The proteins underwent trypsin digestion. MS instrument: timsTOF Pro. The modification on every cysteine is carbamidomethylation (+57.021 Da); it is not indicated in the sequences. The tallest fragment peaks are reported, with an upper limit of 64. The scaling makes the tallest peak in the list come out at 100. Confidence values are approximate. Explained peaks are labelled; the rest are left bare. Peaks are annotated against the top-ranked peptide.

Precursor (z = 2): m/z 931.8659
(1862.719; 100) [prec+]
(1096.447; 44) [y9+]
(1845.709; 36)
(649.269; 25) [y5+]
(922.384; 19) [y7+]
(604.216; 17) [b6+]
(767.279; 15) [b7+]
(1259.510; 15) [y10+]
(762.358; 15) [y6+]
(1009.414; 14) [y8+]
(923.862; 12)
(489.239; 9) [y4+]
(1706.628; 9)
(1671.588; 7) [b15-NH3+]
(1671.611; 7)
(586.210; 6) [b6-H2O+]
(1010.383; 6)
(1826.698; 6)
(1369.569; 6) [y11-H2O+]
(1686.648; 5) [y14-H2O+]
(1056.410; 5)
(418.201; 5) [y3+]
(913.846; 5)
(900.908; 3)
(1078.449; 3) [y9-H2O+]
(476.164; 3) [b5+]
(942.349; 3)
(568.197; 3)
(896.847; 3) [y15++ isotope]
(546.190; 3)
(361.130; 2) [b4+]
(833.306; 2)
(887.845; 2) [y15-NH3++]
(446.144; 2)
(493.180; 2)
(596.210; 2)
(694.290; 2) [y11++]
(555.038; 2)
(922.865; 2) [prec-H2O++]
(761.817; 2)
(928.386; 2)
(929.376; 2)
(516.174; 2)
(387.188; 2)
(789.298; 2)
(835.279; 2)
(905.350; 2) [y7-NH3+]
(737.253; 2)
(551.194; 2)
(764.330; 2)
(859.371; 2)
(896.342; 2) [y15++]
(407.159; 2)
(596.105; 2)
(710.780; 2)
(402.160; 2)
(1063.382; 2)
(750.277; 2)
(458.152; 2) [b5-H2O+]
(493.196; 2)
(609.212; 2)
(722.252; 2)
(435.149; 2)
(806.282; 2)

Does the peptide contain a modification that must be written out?
Nope.

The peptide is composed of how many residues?
It has 16 residues.

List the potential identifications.
ASSDDQYSSCLCANER
Conf.: 0.99

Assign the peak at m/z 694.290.
At m/z 694.290 the ion is y11++, which denotes the last 11 residues (QYSSCLCANER), charge 2+.